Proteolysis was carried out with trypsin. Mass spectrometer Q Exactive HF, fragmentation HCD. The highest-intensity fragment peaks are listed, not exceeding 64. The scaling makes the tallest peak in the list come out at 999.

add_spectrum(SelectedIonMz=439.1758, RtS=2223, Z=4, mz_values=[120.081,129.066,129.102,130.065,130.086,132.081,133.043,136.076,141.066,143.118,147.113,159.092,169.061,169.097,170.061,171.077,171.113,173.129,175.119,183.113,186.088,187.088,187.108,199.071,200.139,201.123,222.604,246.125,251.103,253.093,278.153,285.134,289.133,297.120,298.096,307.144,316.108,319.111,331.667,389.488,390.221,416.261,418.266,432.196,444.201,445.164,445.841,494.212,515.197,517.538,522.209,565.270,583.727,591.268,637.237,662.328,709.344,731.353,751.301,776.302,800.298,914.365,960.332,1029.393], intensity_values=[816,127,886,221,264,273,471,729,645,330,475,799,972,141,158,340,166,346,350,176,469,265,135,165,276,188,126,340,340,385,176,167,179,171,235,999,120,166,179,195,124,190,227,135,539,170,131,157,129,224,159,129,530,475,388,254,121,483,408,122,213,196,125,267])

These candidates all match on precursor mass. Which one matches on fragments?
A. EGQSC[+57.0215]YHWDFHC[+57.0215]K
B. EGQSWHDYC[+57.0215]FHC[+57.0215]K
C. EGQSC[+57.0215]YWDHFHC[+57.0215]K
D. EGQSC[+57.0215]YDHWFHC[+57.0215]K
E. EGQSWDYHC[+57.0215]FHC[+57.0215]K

Candidate B, EGQSWHDYC[+57.0215]FHC[+57.0215]K. Matches (b and y ions) = 5 for A, 12 for B, 5 for C, 5 for D and 9 for E.

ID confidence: confident, 99%
Marked peaks: 120.081: imm F, 129.102: y1-18, 130.086: y1-17, 133.043: imm C(cam), 136.076: imm Y, 147.113: y1, 159.092: imm W, 169.061: b2-18, 186.088: int(GQ), 222.604: y3^2, 251.103: y5^3, 253.093: int(HD), 285.134: int(FH), 289.133: y2-18, 297.120: b3-18, 298.096: int(HC[+57.0215]), 307.144: y2, 389.488: y8^3, 444.201: y3, 445.164: int(C[+57.0215]FH), 515.197: y7^2, 583.727: y8^2, 591.268: y4, 751.301: y5, 914.365: y6, 1029.393: y7